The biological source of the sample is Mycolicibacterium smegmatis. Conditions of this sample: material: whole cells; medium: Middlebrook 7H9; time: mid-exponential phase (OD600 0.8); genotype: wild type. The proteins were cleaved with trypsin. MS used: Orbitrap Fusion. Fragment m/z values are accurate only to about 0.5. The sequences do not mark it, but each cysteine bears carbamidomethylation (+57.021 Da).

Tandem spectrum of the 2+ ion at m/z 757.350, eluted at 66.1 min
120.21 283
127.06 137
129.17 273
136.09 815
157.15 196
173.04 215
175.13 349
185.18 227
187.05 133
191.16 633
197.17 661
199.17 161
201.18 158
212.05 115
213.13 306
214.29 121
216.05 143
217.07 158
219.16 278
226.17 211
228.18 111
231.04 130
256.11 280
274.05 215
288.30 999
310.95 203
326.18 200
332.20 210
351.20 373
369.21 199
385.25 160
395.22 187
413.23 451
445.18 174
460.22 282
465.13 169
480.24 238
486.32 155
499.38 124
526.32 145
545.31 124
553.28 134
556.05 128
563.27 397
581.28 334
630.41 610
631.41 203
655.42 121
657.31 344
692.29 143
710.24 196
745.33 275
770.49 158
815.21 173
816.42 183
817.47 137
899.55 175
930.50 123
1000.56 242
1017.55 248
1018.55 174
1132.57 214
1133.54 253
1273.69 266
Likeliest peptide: AFYDSNADGIGDLR
Probability correct: 99%
Cleavages seen: 10 of 13
Precursor neutral mass: 1512.685 Da
Order not shown by the fragments: A1-F2, G9-I10, G11-D12
Peak annotations:
- 175.13: y(1)
- 288.30: y(2)
- 460.22: y(4)
- 630.41: y(6)
- 745.33: y(7)
- 816.42: y(8)
- 930.50: y(9)
- 1017.55: y(10)
- 1132.57: y(11)
- 219.16: b(2)
- 157.15: y(1)-H2O
- 385.25: y(3)-H2O
- 1000.56: y(10)-NH3
- 201.18: b(2)-H2O
- 191.16: a(2)
- 120.21: imm. F
- 136.09: imm. Y
- 631.41: y(6) 13C
- 1018.55: y(10) 13C